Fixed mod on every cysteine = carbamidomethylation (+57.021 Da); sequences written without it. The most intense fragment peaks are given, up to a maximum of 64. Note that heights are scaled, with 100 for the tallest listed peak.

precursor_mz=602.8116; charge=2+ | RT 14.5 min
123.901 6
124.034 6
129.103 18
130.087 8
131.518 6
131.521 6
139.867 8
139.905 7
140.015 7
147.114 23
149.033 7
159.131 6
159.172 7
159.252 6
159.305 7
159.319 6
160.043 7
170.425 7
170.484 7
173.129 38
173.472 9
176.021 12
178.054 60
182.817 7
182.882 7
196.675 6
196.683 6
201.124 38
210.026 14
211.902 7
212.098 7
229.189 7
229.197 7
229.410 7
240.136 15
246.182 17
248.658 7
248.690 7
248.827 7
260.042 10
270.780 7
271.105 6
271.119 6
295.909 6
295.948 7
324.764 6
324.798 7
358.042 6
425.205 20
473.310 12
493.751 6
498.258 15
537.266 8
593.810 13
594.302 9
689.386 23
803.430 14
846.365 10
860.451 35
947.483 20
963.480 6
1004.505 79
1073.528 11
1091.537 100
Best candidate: ISGSGNSENIVK, probability 99%
Mods: none
Elemental formula: C49H85N15O20
Precursor error: -0.7 ppm
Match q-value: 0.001
Organism: Kuenenia stuttgartiensis
Measured neutral mass: 1203.609 Da
Cleavage: one end was not made by the enzyme
Order not fixed by the main ion series: S7-E8
Explained peaks: 147.114 -> y1 | 246.182 -> y2 | 473.310 -> y4 | 689.386 -> y6 | 803.430 -> y7 | 860.451 -> y8 | 947.483 -> y9 | 1004.505 -> y10 | 1091.537 -> y11 | 201.124 -> b2 | 846.365 -> b9 | 129.103 -> y1-H2O | 130.087 -> y1-NH3 | 493.751 -> y10-H2O²⁺ | 1073.528 -> y11-H2O | 537.266 -> y11-H2O²⁺ | 240.136 -> b3-H2O | 173.129 -> a2 | 593.810 -> parent-H2O²⁺ | 594.302 -> parent-NH3²⁺

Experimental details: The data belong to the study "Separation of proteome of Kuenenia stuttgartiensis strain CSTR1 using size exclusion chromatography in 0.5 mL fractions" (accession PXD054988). The sample analysed here came from Candidatus Kuenenia stuttgartensis. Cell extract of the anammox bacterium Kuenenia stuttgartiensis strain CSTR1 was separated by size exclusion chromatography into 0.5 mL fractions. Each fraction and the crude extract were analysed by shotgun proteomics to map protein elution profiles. Conditions of this sample: run type: fraction series; strain: CSTR1; material: cell extract; extract: size exclusion fraction F17 (0.5 mL); fraction: F17. Proteolytic enzyme: trypsin. Measured on Orbitrap Fusion (HCD).